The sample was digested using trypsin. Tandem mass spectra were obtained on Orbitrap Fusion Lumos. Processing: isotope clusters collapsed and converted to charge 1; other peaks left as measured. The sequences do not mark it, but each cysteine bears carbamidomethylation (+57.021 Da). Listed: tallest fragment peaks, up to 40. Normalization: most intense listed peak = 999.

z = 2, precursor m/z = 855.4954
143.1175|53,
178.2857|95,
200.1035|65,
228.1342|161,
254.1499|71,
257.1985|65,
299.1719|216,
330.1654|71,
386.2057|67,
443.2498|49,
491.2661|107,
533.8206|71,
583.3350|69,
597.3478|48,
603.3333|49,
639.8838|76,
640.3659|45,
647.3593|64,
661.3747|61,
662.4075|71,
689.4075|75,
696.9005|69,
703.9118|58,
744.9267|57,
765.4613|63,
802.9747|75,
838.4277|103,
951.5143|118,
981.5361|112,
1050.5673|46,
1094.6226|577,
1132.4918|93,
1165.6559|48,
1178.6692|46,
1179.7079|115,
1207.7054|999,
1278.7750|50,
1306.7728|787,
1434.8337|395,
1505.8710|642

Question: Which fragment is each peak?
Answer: 200.1035 (int QA), 228.1342 (int VQ), 257.1985 (b2), 299.1719 (int VQA), 330.1654 (int SEL), 386.2057 (y4-18), 443.2498 (int SELI), 744.9267 (b15-17^2+), 765.4613 (b8), 802.9747 (b16^2+), 981.5361 (b10), 1094.6226 (b11), 1179.7079 (a12), 1207.7054 (b12), 1278.7750 (a13), 1306.7728 (b13), 1434.8337 (b14), 1505.8710 (b15)

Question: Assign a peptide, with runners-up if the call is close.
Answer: KKPAGPSVSELIVQAVS, 0.99